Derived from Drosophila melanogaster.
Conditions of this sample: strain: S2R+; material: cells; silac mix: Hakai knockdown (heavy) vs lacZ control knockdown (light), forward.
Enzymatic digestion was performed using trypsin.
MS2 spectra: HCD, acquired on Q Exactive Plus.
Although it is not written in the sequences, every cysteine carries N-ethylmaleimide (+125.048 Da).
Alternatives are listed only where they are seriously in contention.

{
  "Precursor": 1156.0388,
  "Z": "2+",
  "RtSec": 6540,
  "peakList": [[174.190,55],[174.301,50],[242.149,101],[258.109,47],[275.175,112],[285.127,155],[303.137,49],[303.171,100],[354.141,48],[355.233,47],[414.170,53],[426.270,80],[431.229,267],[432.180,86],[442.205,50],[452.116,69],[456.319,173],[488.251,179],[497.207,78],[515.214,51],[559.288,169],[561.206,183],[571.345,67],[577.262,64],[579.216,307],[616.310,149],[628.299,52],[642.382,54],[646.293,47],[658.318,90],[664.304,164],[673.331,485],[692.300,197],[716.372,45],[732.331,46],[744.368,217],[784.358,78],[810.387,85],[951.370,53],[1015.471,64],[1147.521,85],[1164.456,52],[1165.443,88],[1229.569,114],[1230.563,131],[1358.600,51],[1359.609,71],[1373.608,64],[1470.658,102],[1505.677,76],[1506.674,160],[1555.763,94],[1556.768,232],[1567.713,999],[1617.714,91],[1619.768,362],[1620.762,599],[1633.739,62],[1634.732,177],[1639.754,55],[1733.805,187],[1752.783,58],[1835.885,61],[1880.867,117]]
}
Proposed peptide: [Delta:H(2)C(2)]-LYQGAGGAPPPEGGDDADLKDEL (tentative)
Precursor neutral mass: 2310.063 Da
Peak assignments:
| m/z | ion |
|---|---|
| 1147.52 | y11 |
| 1373.61 | y13 |
| 1470.66 | y14 |
| 1567.71 | y15 |
| 784.36 | y15^2+ |
| 1752.78 | y18 |
| 1880.87 | y20 |
| 303.17 | b2 |
| 431.23 | b3 |
| 488.25 | b4 |
| 559.29 | b5 |
| 616.31 | b6 |
| 673.33 | b7 |
| 744.37 | b8 |
| 275.18 | a2 |
| 716.37 | a8 |